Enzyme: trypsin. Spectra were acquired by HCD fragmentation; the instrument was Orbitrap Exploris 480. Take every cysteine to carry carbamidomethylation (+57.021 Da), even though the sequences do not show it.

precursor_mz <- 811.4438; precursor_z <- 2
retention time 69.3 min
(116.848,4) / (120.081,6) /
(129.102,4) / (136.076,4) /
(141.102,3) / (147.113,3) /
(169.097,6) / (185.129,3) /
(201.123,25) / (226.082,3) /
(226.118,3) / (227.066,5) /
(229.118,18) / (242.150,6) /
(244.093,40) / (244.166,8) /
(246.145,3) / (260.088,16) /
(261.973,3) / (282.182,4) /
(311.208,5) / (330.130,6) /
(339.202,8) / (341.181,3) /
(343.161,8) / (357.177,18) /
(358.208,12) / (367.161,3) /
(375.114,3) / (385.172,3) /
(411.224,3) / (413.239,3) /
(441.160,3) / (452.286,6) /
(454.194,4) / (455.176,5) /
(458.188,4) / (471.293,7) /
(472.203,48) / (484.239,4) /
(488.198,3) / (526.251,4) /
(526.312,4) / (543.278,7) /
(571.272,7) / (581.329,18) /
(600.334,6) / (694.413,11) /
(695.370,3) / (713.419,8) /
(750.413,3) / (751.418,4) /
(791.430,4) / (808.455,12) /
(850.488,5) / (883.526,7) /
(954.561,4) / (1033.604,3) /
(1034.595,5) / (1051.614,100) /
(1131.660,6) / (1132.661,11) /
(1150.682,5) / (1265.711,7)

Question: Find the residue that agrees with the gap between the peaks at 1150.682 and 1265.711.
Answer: Observed 115.029, residue mass 115.027, matched to aspartate (D).

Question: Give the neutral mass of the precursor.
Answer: The neutral mass is 1620.873 Da, from (m/z − 1.00728) × 2.

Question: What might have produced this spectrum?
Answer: DLQDVPAGILEINPK
Estimated confidence: 0.99
Next best: nothing close

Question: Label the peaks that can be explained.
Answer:
y1: 147.11
y2: 244.17
y3: 358.21
y4: 471.29
y5: 600.33
y6: 713.42
y8: 883.53
y9: 954.56
y10: 1051.61
y10++: 526.31
y11: 1150.68
y12: 1265.71
b2: 229.12
b3: 357.18
b4: 472.20
b5: 571.27
y1-H2O: 129.10
y3-NH3: 341.18
y10-H2O: 1033.60
y10-NH3: 1034.60
b4-H2O: 454.19
b4-NH3: 455.18
a2: 201.12
a5: 543.28
internal PA-CO: 141.10
internal PA: 169.10
internal PAG: 226.12
internal LQ: 242.15
internal QD: 244.09
internal PAGI: 339.20
internal QDV: 343.16
internal GILE: 413.24
internal PAGIL: 452.29
internal PAGILE: 581.33

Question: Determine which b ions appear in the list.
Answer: b2, b3, b4 and b5.

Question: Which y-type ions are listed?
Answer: y1, y2, y3, y4, y5, y6, y8, y9, y10, y11 and y12.